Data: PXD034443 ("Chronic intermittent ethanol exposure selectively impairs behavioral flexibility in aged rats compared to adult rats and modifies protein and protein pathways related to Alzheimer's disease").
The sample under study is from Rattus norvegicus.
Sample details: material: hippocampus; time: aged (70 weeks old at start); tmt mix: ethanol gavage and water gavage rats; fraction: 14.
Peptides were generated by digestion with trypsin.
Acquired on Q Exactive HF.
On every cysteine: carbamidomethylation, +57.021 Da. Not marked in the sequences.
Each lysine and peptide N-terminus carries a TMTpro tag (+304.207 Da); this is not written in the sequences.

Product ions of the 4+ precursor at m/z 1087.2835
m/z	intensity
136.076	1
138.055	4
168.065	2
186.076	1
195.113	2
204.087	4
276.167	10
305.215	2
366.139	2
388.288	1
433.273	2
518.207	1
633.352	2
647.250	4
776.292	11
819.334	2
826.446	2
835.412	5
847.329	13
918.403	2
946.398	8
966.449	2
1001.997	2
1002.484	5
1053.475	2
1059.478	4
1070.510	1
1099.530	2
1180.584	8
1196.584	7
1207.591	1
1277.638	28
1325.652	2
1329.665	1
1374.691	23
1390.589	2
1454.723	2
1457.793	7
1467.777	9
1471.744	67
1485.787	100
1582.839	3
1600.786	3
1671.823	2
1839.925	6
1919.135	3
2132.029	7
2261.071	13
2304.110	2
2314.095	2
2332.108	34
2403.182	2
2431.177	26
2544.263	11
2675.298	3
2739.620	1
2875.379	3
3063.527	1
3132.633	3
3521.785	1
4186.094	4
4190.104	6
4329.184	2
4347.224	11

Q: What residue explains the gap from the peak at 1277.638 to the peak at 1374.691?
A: The spacing comes out at 97.053. That corresponds to proline (P), residue mass 97.053.

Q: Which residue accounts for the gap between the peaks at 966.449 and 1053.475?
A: The spacing of 87.026 matches serine (S), whose residue mass is 87.032.

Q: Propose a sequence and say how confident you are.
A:
* QAESDMSKPPCYEEAVLMAEPPPPYSEVLTDTR (prob. 99%)

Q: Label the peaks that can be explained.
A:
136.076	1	imm. Y
138.055	4	unassigned
168.065	2	unassigned
186.076	1	unassigned
195.113	2	PP internal
204.087	4	unassigned
276.167	10	y2
305.215	2	intact tag
366.139	2	unassigned
388.288	1	unassigned
433.273	2	b1
518.207	1	PPCY internal
633.352	2	b3
647.250	4	PPCYE internal
776.292	11	PPCYEE internal
819.334	2	unassigned
826.446	2	unassigned
835.412	5	b5
847.329	13	unassigned
918.403	2	unassigned
946.398	8	unassigned
966.449	2	b6
1001.997	2	b12++
1002.484	5	unassigned
1053.475	2	b7
1059.478	4	unassigned
1070.510	1	unassigned
1099.530	2	y20-NH3++
1180.584	8	y10
1196.584	7	unassigned
1207.591	1	unassigned
1277.638	28	y11
1325.652	2	unassigned
1329.665	1	unassigned
1374.691	23	y12
1390.589	2	unassigned
1454.723	2	y13-NH3
1457.793	7	a8
1467.777	9	b8-H2O
1471.744	67	y13
1485.787	100	b8
1582.839	3	b9
1600.786	3	y14
1671.823	2	y15
1839.925	6	b11
1919.135	3	unassigned
2132.029	7	b13
2261.071	13	b14
2304.110	2	a15
2314.095	2	b15-H2O
2332.108	34	b15
2403.182	2	a16
2431.177	26	b16
2544.263	11	b17
2675.298	3	b18
2739.620	1	unassigned
2875.379	3	b20
3063.527	1	unassigned
3132.633	3	unassigned
3521.785	1	unassigned
4186.094	4	unassigned
4190.104	6	unassigned
4329.184	2	unassigned
4347.224	11	unassigned

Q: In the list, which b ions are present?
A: b1, b3, b5, b6, b7, b8, b9, b11, b12, b13, b14, b15, b16, b17, b18 and b20.

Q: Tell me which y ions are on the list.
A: y2, y10, y11, y12, y13, y14 and y15.

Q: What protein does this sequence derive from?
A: Proline-rich protein 7 (Prr7, P0C6T3), residues 137 to 169.

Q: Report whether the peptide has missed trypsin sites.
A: No, none.